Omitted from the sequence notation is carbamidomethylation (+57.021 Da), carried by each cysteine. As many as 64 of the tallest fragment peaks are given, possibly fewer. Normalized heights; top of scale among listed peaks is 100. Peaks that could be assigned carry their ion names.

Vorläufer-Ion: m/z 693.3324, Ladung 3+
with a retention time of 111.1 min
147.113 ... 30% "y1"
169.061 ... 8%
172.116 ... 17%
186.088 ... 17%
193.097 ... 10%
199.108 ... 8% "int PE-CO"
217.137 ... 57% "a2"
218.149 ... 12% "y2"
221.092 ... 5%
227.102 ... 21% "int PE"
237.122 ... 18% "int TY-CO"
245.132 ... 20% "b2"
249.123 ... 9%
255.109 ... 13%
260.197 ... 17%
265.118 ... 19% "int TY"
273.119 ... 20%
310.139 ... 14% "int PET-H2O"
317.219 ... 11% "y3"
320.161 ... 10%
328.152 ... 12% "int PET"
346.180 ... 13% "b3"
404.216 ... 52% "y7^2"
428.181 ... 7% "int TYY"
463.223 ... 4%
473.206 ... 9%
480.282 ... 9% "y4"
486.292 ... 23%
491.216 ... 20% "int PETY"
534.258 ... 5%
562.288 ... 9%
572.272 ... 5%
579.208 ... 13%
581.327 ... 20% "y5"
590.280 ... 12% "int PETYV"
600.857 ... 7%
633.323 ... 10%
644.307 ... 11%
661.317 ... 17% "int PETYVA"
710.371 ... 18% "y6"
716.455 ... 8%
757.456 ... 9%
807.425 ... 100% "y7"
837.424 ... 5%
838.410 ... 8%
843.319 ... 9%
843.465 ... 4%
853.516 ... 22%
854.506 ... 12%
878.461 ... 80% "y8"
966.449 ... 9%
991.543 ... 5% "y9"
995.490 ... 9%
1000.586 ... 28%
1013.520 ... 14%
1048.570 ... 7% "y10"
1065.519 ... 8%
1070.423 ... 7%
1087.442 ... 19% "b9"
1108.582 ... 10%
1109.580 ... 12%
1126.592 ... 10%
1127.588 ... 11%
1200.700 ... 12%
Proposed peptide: MITYYEDNGIAPETYVAK
Conf.: 99%
Mods: none
Calculated mass: 2076.9714 Da
Bonds covered: 12 of 17
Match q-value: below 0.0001
Protein match: LysM domain-containing protein (B9G79_17925, A0A1Z3NCX2)
Position in protein: 250-267
Organism: Bdellovibrio bacteriovorus
Apparently also in the isolation window: GQSIFHELTLLK/2 at m/z 693.39, with b2 186.088, y2 260.197, b3 273.119, y6 716.455, y7 853.516, y8 1000.586, b10 1126.592, y10 1200.700

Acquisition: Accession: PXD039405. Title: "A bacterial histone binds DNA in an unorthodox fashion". Conditions of this sample: organism: Bdellovibrio bacteriovorus; material: cells; extract: whole cell extract; method: Q Exactive, HCD, 120 min gradient. Cleavage enzyme: trypsin. Acquired with HCD fragmentation.